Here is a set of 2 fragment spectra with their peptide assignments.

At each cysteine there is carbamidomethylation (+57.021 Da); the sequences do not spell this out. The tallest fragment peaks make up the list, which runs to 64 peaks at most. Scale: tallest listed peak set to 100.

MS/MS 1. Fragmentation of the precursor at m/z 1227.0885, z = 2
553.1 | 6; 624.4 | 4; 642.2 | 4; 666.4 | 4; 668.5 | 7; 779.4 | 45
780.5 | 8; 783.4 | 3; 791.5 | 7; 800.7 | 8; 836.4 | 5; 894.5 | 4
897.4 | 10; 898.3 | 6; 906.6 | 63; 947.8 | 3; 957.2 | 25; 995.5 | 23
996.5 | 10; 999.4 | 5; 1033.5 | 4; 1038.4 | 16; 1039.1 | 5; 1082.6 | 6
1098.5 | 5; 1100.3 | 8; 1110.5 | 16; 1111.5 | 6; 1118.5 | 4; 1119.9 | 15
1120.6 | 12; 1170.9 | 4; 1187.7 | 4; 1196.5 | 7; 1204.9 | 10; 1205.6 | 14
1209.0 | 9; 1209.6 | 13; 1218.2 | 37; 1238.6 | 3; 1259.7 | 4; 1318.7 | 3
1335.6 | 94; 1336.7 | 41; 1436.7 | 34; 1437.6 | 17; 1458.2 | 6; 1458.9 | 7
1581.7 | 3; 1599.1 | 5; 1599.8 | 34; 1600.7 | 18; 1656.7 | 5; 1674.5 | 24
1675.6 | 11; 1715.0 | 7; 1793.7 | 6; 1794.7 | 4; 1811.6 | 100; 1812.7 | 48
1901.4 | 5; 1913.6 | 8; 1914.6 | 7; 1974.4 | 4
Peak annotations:
- 553.1: y4
- 666.4: y5 +L
- 779.4: y6 +L
- 894.5: y7 +D
- 995.5: y8 +T
- 1110.5: y9 +D
- 1238.6: y10 +K
- 1335.6: y11 +P
- 668.5: y11^2
- 1436.7: y12 +T
- 1599.8: y13 +Y
- 800.7: y13^2
- 906.6: y15^2 +PD
- 957.2: y16^2 +T
- 1038.4: y17^2 +Y
- 1119.9: y18^2 +Y
- 642.2: b5
- 1118.5: b9
- 1318.7: y11-17
- 1581.7: y13-18
- 791.5: y13-18^2
- 897.4: y15-18^2
- 836.4: b7-18
- 999.4: b8-18
- 1656.7: b14-18
- 1218.2: prec-18^2
- 780.5: y6 iso1
- 996.5: y8 iso1
- 1111.5: y9 iso1
- 1336.7: y11 iso1
- 1437.6: y12 iso1
- 1600.7: y13 iso1
Possible peptides:
1. LTYYTPDYTPKDTDLLACFR - 99%
Calculated monoisotopic mass: 2452.1621 Da | Share of listed intensity explained: 62% | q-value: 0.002

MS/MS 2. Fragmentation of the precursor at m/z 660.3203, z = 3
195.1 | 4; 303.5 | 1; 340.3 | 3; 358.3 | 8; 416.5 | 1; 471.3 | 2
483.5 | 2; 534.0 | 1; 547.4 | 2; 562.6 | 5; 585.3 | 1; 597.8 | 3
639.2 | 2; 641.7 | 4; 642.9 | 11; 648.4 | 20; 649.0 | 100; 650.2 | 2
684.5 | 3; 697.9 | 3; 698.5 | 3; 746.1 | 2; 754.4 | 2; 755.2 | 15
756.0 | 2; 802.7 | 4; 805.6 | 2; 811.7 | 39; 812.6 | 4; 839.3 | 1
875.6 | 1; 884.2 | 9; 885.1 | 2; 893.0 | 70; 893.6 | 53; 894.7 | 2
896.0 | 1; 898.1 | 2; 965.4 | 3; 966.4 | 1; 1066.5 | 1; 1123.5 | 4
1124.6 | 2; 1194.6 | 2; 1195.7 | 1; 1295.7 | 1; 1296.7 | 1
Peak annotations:
- 547.4: y4
- 965.4: y7 +CEE
- 1066.5: y8 +T
- 1123.5: y9 +G
- 562.6: y9^2
- 1194.6: y10 +A
- 597.8: y10^2
- 1295.7: y11 +T
- 648.4: y11^2
- 697.9: y12^2 +V
- 755.2: y13^2 +N
- 811.7: y14^2 +L
- 893.0: y15^2 +Y
- 641.7: y16^3 +H
- 195.1: b2 +GH
- 358.3: b3 +Y
- 471.3: b4 +L
- 684.5: b6 +NV
- 639.2: y11-18^2
- 746.1: y13-18^2
- 884.2: y15-18^2
- 966.4: y7 iso1
- 1124.6: y9 iso1
- 1195.7: y10 iso1
- 1296.7: y11 iso1
Possible peptides:
1. GHYLNVTAGTCEEMLKR - 99%
Calculated monoisotopic mass: 1977.9401 Da | Share of listed intensity explained: 51% | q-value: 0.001

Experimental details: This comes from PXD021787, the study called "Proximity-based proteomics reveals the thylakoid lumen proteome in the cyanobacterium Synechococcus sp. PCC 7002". Organisms in this study: Synechococcus sp. and Picosynechococcus sp. PCC 7002. APEX2 proximity labelling was used to map the thylakoid lumen proteome of the cyanobacterium Synechococcus sp. PCC 7002. Biotinylated proteins from cells expressing lumen-targeted PsbU-APEX2 were compared with those from cells expressing cytoplasmic GFP-APEX2 (two independent samples each) by label-free proteomics. Protease used: trypsin. The measurements were made on Q Exactive HF-X. Fragments were measured at unit resolution, so match them within 0.5 m/z.